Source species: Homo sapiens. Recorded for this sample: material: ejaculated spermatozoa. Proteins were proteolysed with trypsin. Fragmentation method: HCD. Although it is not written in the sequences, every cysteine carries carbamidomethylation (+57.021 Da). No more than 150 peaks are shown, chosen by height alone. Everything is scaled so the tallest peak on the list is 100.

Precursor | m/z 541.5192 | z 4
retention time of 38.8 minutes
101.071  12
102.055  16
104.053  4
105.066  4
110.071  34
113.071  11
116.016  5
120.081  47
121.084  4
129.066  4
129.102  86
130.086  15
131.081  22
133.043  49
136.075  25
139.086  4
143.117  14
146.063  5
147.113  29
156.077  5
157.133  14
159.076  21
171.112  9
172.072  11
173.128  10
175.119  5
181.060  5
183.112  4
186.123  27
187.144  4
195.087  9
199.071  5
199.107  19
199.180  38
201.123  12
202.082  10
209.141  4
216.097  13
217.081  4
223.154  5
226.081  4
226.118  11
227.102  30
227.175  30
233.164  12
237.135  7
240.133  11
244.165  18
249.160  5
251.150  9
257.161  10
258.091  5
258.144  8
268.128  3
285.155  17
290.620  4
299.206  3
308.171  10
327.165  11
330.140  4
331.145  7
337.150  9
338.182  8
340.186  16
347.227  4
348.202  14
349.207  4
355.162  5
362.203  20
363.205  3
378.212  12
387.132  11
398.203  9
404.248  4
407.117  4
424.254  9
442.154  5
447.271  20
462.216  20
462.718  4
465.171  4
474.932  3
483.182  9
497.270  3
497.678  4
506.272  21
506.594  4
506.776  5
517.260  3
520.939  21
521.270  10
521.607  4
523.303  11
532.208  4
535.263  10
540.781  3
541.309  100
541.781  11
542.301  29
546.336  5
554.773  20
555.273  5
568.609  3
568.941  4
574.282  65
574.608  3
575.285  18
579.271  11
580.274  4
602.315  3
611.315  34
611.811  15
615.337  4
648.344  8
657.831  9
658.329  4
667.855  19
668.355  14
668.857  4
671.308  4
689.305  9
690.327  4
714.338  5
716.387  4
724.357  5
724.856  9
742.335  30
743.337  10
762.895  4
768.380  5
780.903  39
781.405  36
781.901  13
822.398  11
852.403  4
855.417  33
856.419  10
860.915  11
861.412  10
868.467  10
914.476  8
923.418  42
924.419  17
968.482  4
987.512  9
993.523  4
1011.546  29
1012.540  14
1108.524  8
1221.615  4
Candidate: ASNGLCPEILGKPHDPDSQK (confidence 0.99)
Modified residues: only the fixed ones
Formula: C91H147N27O32S
Error: +2.3 ppm
Share of listed intensity explained: 43%
Bond coverage: 12 of 19
From protein: Protein Flattop (CFAP126, Q5VTH2)
Location: 105-124
Residues the ladder does not order: A1-S2, N3-G4, P7-E8, G11-K12, P13-H14, P16-D17, S18-Q19
Peaks accounted for: 129.102 [y1-18], 574.282 [y5], 133.043 [immonium C(cam)], 923.418 [y8], 780.903 [y14(2+)], 781.405 [y14(2+) isotope], 611.315 [y11(2+)], 110.071 [immonium H], 147.113 [y1], 131.081 [a2], 520.939 [y14(3+)], 159.076 [b2], 554.773 [y10(2+)], 462.216 [y8(2+)], 362.203 [y3], 667.855 [y12(2+)], 575.285 [y5 isotope], 924.419 [y8 isotope], 285.155 [int. NGL], 102.055 [immonium E], 340.186 [int. PEI], 611.811 [y11(2+) isotope], 130.086 [y1-17], 668.355 [y12(2+) isotope], 781.901 [y14(2+) 2nd isotope], 101.071 [immonium Q], 860.915 [y15(2+)], 387.132 [int. CPE], 861.412 [y15(2+) isotope], 521.270 [y14(3+) isotope], 257.161 [y2-18], 689.305 [y6], 258.144 [y2-17], 331.145 [int. GLC], 555.273 [y10(2+) isotope], 852.403 [y15-17(2+)], 521.607 [y14(3+) 2nd isotope], 330.140 [b4], 668.857 [y12(2+) 2nd isotope], 1221.615 [y11], 465.171 [int. HDPD], 462.718 [y8(2+) isotope], 602.315 [y11-18(2+)], 363.205 [y3 isotope], 517.260 [y9-18(2+)], 299.206 [int. LGK]